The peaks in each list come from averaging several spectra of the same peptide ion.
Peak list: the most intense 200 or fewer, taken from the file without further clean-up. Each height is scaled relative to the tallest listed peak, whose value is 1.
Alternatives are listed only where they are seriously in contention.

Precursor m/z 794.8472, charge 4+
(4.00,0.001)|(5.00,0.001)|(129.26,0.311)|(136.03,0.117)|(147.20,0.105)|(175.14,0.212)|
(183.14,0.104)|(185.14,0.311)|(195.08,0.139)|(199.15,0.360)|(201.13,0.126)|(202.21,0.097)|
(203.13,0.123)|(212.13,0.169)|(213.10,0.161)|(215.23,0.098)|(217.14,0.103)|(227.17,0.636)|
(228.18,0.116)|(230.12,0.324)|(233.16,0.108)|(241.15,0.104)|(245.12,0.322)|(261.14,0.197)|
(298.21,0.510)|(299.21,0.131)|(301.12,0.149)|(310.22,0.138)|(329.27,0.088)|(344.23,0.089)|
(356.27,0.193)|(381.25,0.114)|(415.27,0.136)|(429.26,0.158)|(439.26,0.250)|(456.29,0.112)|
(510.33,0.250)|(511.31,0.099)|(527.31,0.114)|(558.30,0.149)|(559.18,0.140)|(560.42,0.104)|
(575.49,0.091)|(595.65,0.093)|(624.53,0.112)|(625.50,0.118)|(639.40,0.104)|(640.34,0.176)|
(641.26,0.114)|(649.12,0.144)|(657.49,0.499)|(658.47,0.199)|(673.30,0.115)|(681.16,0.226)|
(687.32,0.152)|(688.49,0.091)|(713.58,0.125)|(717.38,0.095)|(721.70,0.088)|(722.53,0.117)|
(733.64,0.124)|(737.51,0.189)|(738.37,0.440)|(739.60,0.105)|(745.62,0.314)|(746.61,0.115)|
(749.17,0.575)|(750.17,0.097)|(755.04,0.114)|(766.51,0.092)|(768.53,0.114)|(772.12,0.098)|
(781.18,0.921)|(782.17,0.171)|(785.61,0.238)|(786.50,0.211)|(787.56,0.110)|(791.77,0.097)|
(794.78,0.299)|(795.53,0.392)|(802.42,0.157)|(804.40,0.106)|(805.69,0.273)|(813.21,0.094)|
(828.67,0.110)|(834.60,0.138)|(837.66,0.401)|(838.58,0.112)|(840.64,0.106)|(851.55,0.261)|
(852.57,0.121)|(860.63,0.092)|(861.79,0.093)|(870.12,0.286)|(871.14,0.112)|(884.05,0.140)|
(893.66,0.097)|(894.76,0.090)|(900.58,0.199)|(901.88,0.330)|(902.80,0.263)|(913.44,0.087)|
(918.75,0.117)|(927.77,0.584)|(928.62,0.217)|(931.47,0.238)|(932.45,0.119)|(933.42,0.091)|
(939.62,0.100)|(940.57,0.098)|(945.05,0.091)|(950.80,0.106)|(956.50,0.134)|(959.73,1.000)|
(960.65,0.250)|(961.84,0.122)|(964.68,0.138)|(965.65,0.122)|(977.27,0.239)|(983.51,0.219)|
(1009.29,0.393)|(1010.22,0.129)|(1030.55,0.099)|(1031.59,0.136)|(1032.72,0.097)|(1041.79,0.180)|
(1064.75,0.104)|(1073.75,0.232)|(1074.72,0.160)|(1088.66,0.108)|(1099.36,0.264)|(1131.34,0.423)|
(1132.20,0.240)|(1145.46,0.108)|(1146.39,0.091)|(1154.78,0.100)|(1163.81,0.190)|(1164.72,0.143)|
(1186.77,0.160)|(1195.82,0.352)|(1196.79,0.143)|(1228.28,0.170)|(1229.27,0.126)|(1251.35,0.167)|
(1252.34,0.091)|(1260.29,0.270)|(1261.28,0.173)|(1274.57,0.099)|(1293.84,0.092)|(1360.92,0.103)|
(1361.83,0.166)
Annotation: 147.20: y1 +K | 381.25: y3 +SM[Oxidation] | 510.33: y4 +E | 639.40: y5 +E | 745.62: y12++ | 781.18: y13++ +A | 837.66: y14++ +I | 901.88: y15++ +E | 959.73: y16++ +D | 1009.29: y17++ +V | 1073.75: y18++ +E | 1131.34: y19++ +D | 1195.82: y20++ +E | 1260.29: y21++ +E | 230.12: b2 +DN | 456.29: b4 +PE | 527.31: b5 +A | 511.31: y4 iso1
Sequence: DNPEAMEEDEVDEIAEIRAPHFEESM[Oxidation]K
Certainty: 0.99
PTMs: oxidation on M26
Order not shown by the fragments: D1-N2, P3-E4, E16-F22, S25-M26

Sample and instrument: Sample: Zea mays. These are HCD spectra. Fragment tolerance: 0.5 m/z.